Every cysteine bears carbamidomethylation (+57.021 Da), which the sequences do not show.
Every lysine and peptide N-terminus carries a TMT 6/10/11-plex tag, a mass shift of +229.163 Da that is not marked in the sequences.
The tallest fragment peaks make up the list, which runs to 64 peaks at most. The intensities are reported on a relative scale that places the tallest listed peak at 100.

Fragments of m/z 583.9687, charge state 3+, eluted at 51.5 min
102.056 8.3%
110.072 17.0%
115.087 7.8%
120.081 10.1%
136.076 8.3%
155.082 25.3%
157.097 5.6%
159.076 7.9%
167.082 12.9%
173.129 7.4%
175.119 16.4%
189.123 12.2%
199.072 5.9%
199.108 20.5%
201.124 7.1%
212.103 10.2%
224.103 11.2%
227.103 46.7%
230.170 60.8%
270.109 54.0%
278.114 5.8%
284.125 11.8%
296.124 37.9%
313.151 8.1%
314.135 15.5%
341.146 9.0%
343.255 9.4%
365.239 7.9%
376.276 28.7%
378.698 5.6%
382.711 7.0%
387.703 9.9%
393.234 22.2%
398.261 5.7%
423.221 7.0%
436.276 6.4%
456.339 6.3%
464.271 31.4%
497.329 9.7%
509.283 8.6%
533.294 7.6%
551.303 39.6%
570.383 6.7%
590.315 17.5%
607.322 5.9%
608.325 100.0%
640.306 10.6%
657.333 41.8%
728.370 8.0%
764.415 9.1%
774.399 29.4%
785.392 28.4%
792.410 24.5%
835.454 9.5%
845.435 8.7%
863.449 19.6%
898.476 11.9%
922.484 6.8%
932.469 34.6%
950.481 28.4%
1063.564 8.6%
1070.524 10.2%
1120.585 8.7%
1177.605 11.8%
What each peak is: 189.123 [y2 +VA], 393.234 [b1 +Y], 464.271 [b2 +A], 551.303 [b3 +S], 608.325 [b4 +G], 792.410 [b6 +PS], 863.449 [b7 +A], 950.481 [b8 +S], 1063.564 [b9 +L], 1120.585 [b10 +G], 1177.605 [b11 +G], 533.294 [b3-H2O], 590.315 [b4-H2O], 774.399 [b6-H2O], 845.435 [b7-H2O], 932.469 [b8-H2O], 365.239 [a1], 436.276 [a2], 764.415 [a6], 835.454 [a7], 922.484 [a8], 212.103 [int(GGP)], 284.125 [int(GPE)], 296.124 [int(PES-H2O)], 313.151 [int(ASGP)], 314.135 [int(PES)], 341.146 [int(GGPE)], 102.056 [imm. E], 136.076 [imm. Y], 230.170 [intact tag]
ID: YASGPSASLGGPESAVA (confidence 99%)
PTMs: only the fixed ones; Elemental formula: C73[13C]4H121N18[15N]O27; Protein match: Plectin (Plec, Q9QXS1); Organism: Mus musculus; Precursor neutral mass: 1748.884 Da; Stretches of unproven order: P5-S6, P12-A15, V16-A17

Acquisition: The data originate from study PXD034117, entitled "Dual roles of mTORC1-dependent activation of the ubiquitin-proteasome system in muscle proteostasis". The sample was obtained from Mus musculus. Sample details: material: skeletal muscle. Proteins were cut into peptides with trypsin. The instrument in this experiment was Q Exactive HF.